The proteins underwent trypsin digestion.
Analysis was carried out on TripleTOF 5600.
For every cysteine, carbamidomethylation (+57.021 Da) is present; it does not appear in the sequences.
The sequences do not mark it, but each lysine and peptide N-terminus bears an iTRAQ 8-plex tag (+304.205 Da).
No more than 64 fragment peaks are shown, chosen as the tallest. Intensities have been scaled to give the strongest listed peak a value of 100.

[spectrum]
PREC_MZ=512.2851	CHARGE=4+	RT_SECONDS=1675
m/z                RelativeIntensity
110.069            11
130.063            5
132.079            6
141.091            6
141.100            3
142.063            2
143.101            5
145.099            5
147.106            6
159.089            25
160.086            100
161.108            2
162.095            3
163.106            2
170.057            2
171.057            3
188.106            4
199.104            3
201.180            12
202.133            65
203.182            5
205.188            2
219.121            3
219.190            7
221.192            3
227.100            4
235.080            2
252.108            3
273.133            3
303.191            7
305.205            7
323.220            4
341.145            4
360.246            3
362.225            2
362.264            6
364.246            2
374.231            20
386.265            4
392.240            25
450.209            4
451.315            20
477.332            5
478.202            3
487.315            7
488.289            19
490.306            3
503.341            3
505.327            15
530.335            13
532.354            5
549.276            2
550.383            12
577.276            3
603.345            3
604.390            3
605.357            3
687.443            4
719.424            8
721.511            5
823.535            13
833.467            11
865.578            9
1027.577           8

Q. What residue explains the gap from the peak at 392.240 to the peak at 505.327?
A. They sit 113.087 apart, and that matches leucine or isoleucine (L/I) (residue mass 113.084).

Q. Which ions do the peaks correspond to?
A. y1 (451.315), y2 (550.383), y3 (687.443), y6 (1027.577), b1 (392.240), b2 (505.327), b3 (604.390), b4 (719.424), b5 (833.467), b2-H2O (487.315), a1 (364.246), a2 (477.332), internal PEN (341.145), internal PENH (478.202), immonium H (110.069), immonium W (159.089)

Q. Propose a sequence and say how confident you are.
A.
- SIVDNWPENHVK | 99%

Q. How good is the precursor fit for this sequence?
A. The calculated m/z equals 512.2862; accordingly, the error equals -2.1 ppm.

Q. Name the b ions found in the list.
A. b1, b2, b3, b4 and b5.

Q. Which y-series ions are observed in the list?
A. y1, y2, y3 and y6.